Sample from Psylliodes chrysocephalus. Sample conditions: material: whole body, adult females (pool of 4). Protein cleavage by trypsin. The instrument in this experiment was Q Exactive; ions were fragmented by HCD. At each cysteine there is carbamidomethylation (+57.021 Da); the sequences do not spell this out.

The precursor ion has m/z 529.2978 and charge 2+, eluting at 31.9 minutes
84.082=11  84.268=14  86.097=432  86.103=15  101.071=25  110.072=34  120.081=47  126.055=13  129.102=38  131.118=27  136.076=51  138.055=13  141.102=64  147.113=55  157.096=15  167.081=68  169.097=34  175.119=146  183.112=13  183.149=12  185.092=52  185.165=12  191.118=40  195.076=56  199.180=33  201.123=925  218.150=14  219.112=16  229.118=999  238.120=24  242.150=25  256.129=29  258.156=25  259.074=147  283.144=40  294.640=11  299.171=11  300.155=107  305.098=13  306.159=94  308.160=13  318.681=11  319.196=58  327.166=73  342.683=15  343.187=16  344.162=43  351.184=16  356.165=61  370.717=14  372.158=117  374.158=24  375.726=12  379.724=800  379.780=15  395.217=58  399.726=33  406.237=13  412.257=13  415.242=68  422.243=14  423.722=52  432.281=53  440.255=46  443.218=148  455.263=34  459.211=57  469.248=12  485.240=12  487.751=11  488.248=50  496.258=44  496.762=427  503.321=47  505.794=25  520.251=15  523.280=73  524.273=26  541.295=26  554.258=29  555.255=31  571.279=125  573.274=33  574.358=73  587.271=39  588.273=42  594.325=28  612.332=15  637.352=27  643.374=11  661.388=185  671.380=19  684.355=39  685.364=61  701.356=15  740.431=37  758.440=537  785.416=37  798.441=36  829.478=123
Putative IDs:
#1 DLAPSAALTAK, secure, 99%
Modified residues: none
Elemental formula: C46H80N12O16
Calculated mass: 1056.5815 Da
Mass error: -0.5 ppm
Bond coverage: 9 of 10
From protein: Very long-chain specific acyl-CoA dehydrogenase, mitochondrial (PSYICH_LOCUS4411, A0A9P0CMP5)
Residues: 504-514
Species: Psylliodes chrysocephalus
Peak identities: 84.08 = immonium K-NH3, 86.10 = immonium L/I, 129.10 = y1-H2O, 141.10 = int. AP-CO, 147.11 = y1, 157.10 = int. PS-CO, 167.08 = int. PS-H2O, 169.10 = int. AP, 185.09 = int. PS, 201.12 = a2, 218.15 = y2, 229.12 = b2, 238.12 = int. APS-H2O, 256.13 = int. APS, 300.16 = b3, 319.20 = y3, 327.17 = int. APSA, 370.72 = y8-H2O²⁺, 379.72 = y8²⁺, 406.24 = y9-H2O²⁺, 415.24 = y9²⁺, 432.28 = y4, 503.32 = y5, 541.30 = int. PSAALT, 574.36 = y6, 643.37 = y7-H2O, 661.39 = y7, 740.43 = y8-H2O, 758.44 = y8, 829.48 = y9